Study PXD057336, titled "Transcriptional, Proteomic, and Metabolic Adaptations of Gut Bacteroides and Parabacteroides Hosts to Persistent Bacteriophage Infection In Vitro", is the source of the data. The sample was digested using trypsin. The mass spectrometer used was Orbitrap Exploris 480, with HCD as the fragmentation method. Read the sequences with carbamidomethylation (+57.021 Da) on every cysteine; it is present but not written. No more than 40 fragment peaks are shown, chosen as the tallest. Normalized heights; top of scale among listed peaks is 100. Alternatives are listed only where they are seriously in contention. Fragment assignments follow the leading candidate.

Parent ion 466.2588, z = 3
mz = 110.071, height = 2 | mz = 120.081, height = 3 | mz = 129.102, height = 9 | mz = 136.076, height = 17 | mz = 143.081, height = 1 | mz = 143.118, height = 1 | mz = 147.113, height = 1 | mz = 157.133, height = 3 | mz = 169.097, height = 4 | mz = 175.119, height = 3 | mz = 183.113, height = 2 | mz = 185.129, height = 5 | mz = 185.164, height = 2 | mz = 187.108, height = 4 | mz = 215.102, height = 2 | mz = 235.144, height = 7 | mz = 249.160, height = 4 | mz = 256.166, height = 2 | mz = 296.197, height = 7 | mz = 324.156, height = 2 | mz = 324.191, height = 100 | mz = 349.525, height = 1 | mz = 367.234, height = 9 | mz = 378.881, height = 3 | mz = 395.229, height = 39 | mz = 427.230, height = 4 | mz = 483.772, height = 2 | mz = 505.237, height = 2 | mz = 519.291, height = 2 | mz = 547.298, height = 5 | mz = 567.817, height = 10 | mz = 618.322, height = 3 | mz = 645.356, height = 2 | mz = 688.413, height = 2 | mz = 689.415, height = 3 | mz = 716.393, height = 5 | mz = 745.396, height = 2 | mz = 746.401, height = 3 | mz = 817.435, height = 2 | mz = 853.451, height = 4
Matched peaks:
- H immonium, 110.07
- Y immonium, 136.08
- y1, 175.12
- a2, 235.14
- y10^3, 378.88
- y7^2, 427.23
- y8^2, 483.77
- y9^2, 519.29
- y10^2, 567.82
- y5, 645.36
- y6, 716.39
- y7, 853.45
Leading candidate: VYPALHAEVLER
How sure: 99%
Other contenders: none found
Mods: none
Monoisotopic mass: 1395.7510 Da
Precursor error: +2.5 ppm
Explained intensity: 21%
Protein: Dihydrofolate reductase (DWX27_14270, A0A412P7R9)
Protein's organism: Bacteroides intestinalis
Observed mass: 1395.755 Da